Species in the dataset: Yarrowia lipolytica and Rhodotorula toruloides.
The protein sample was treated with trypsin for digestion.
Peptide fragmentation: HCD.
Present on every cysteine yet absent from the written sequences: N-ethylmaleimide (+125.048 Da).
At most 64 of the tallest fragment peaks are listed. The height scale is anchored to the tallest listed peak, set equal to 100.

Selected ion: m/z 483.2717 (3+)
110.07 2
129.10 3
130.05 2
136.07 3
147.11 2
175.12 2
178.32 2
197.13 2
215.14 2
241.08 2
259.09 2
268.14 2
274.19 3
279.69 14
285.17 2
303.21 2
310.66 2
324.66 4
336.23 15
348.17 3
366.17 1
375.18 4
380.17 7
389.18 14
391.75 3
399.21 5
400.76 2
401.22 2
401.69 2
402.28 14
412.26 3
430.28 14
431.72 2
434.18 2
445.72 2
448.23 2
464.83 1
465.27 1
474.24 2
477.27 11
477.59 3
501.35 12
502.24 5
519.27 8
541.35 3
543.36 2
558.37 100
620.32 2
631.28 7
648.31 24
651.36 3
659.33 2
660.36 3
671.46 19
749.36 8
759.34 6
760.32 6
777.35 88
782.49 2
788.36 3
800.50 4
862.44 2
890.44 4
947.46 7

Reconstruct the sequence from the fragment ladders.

Precursor m/z 483.2717 at 3+ works out to 1446.793 Da neutral mass.

The y ladder begins at 19.018 (water plus a proton) and is read from the C-terminus:
y1 147.11: +128.09 = K
y2 303.21: +156.10 = R
y3 402.28: +99.07 = V
y4 501.35: +99.07 = V
y5 558.37: +57.02 = G
y6 671.46: +113.09 = L/I
y7 800.50: +129.04 = E
End of the y ladder to MH+: 647.30 = a stretch that the mass alone does not identify

For the b series, read from the N-terminus and start from a proton (1.007):
b2 285.17: +284.16 = a mass that would fit Q + R
b3 448.23: +163.06 = Y
b4 519.27: +71.04 = A
b5 648.31: +129.04 = E
b6 777.35: +129.04 = E
b7 890.44: +113.09 = L/I
b8 947.46: +57.02 = G

The steps fix [284.16]YAEELGVVRK, where a mass stands for residues that they leave open. L is written for L/I.

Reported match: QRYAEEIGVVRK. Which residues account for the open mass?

Gap 284.16 -> QR (284.160)
Peptide mass: 1446.794 Da (calculated).

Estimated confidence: 99%
Identified fragments:
m/z 147.11: y1
m/z 303.21: y2
m/z 402.28: y3
m/z 501.35: y4
m/z 558.37: y5
m/z 279.69: y5++
m/z 671.46: y6
m/z 336.23: y6++
m/z 800.50: y7
m/z 400.76: y7++
m/z 465.27: y8++
m/z 285.17: b2
m/z 448.23: b3
m/z 519.27: b4
m/z 648.31: b5
m/z 324.66: b5++
m/z 777.35: b6
m/z 389.18: b6++
m/z 890.44: b7
m/z 445.72: b7++
m/z 947.46: b8
m/z 651.36: b11++
m/z 129.10: y1-H2O
m/z 541.35: y5-NH3
m/z 782.49: y7-H2O
m/z 391.75: y7-H2O++
m/z 268.14: b2-NH3
m/z 502.24: b4-NH3
m/z 631.28: b5-NH3
m/z 759.34: b6-H2O
m/z 760.32: b6-NH3
m/z 380.17: b6-H2O++
m/z 620.32: a5
m/z 749.36: a6
m/z 862.44: a7
m/z 477.27: precursor-H2O+++
m/z 477.59: precursor-NH3+++
m/z 241.08: int. EE-H2O
m/z 259.09: int. EE
m/z 412.26: int. GVVR
m/z 136.07: imm(Y)